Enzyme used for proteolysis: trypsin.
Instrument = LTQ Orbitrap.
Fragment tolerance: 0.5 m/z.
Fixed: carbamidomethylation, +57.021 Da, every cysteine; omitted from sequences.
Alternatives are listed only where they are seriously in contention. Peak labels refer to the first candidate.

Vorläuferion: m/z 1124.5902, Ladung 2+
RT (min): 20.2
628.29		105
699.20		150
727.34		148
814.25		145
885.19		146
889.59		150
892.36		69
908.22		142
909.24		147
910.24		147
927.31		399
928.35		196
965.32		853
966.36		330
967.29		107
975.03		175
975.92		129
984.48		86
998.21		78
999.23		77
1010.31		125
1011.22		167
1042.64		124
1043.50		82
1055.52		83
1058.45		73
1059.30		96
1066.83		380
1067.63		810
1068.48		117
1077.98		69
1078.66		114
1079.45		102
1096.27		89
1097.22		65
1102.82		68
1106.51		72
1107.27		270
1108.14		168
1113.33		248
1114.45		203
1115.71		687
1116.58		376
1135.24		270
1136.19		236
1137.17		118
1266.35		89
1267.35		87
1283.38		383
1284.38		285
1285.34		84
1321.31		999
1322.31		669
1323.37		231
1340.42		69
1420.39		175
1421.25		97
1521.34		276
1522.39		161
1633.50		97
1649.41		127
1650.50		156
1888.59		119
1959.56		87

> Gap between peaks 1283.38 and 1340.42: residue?
Gap of 57.04 observed, consistent with residue mass 57.02 for glycine (G).

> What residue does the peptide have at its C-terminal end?
K, that is, lysine.

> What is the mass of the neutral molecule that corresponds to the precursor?
Evaluating 2 × (m/z − 1.00728) gives 2247.166 Da.

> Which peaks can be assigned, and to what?
908.22  y9
965.32  y10 +G
1135.24  y12 +GI
1321.31  y13 +W
1420.39  y14 +V
1521.34  y15 +T
1649.41  y16 +Q
975.03  y19^2 +GNK
1010.31  y20^2 +A
1066.83  y21^2 +I
927.31  b9
1113.33  b10 +W
1283.38  b12 +GI
1340.42  b13 +G
1888.59  b18
1959.56  b19 +A
909.24  b9-18
1096.27  b10-17
1266.35  b12-17
699.20  a7 or b14^2
1115.71  precursor-18^2
928.35  b9+i
966.36  y10+i
1097.22  b10-17+i
1114.45  b10+i
1136.19  y12+i
1267.35  b12-17+i
1284.38  b12+i
1322.31  y13+i
1421.25  y14+i
1522.39  y15+i
1650.50  y16+i

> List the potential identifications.
DIAGNKQTVWGIGGNYTIAAAK
Conf.: 99%

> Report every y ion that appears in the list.
y9, y10, y12, y13, y14, y15, y16, y19, y20 and y21.

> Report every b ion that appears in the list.
b9, b10, b12, b13, b18 and b19.